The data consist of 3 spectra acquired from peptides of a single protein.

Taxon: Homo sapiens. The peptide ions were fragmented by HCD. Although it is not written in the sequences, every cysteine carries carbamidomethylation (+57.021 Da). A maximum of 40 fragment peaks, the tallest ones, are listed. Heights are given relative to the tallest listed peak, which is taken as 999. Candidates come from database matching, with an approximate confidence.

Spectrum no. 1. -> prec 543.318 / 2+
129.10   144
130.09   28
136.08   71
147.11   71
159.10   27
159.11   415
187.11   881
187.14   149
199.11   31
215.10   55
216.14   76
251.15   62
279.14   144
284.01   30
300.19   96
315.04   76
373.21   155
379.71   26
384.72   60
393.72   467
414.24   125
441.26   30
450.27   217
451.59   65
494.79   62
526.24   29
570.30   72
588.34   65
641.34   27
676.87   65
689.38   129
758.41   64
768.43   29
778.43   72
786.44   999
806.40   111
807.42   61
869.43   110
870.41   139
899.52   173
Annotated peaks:
- y1-H2O, 129.10
- y1-NH3, 130.09
- y1, 147.11
- a2, 159.11
- b2, 187.11
- internal-PT, 199.11
- internal-SK, 216.14
- b3, 300.19
- y3, 373.21
- y7-H2O^2, 384.72
- y7^2, 393.72
- internal-PTSK, 414.24
- y8-H2O^2, 441.26
- y8^2, 450.27
- y5, 588.34
- y6, 689.38
- y7-H2O, 768.43
- y7, 786.44
- y8, 899.52
Assignment: SVLPTSKPEK (confidence 99%)

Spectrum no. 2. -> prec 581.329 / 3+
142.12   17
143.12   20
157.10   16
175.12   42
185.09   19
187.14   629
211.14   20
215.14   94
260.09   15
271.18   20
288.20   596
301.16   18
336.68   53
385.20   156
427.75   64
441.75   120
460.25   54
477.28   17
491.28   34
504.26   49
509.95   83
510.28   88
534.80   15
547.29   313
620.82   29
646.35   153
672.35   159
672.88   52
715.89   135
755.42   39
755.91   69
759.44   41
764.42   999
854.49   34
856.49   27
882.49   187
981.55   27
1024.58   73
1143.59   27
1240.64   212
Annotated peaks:
- internal-PS-CO, 157.10
- y1, 175.12
- internal-PS, 185.09
- a2, 187.14
- internal-LP, 211.14
- b2, 215.14
- internal-SGD, 260.09
- y2-NH3, 271.18
- y2, 288.20
- y4, 460.25
- internal-PSYR, 504.26
- y14^3, 509.95
- y14^3 13C, 510.28
- y5, 547.29
- y6, 646.35
- internal-PSYRPA, 672.35
- y13^2, 715.89
- y14-H2O^2, 755.42
- y14-NH3^2, 755.91
- y7, 759.44
- y14^2, 764.42
- y8, 856.49
- y10, 1024.58
Assignment: TLPSYRPAPLVSGDLR (confidence 99%)

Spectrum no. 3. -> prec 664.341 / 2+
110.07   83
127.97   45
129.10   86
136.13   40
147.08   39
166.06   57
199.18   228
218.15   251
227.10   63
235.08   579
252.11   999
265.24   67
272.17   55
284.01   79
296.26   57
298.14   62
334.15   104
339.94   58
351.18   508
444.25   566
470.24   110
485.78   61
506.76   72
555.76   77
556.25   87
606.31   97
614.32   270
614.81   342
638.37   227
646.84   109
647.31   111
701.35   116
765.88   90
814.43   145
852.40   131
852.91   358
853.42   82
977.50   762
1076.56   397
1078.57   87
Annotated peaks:
- immonium H, 110.07
- y1-H2O, 129.10
- y2, 218.15
- internal-PE, 227.10
- b2-NH3, 235.08
- b2, 252.11
- internal-PEA, 298.14
- b3-NH3, 334.15
- b3, 351.18
- y4, 444.25
- b9^2, 555.76
- y6, 701.35
- y7, 814.43
- y8, 977.50
- y9, 1076.56
Assignment: NHVYLEQPEAK (confidence 99%)

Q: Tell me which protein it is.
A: Rab11 family-interacting protein 1 (RAB11FIP1, Q6WKZ4).

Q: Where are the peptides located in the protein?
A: SVLPTSKPEK (236-245), NHVYLEQPEAK (322-332), TLPSYRPAPLVSGDLR (394-409).

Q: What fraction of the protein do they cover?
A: 3% of the sequence (37 out of 1283 residues).